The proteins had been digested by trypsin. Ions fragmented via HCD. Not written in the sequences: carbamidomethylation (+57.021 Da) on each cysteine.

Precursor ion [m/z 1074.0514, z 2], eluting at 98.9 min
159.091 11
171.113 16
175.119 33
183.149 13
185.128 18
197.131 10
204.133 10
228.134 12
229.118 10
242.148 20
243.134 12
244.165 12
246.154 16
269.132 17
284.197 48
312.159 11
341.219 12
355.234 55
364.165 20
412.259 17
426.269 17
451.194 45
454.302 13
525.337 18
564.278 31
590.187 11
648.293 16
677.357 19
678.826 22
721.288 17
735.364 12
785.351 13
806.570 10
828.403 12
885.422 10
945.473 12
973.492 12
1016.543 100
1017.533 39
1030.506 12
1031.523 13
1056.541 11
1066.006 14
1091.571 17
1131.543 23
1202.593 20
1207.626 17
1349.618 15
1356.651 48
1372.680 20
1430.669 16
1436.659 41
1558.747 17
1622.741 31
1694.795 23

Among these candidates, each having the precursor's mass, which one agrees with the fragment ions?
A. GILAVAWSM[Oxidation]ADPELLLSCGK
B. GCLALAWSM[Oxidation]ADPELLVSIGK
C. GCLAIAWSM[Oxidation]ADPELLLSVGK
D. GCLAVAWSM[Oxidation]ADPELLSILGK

A fits best. Matched fragment ions of the b and y series: 17 for A, 1 for B, 1 for C and 1 for D.

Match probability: 99%
Fragment ions: 159.091 = Imm-W; 171.113 = b2; 185.128 = LA internal; 204.133 = y2; 242.148 = AVA internal; 243.134 = EL internal; 284.197 = b3; 355.234 = b4; 364.165 = y3; 451.194 = y4; 454.302 = b5; 525.337 = b6; 564.278 = y5; 677.357 = y6; 945.473 = b9; 1016.543 = b10; 1131.543 = b11; 1202.593 = y11; 1349.618 = y12; 1436.659 = y13; 1558.747 = y14-CH4SO; 1622.741 = y14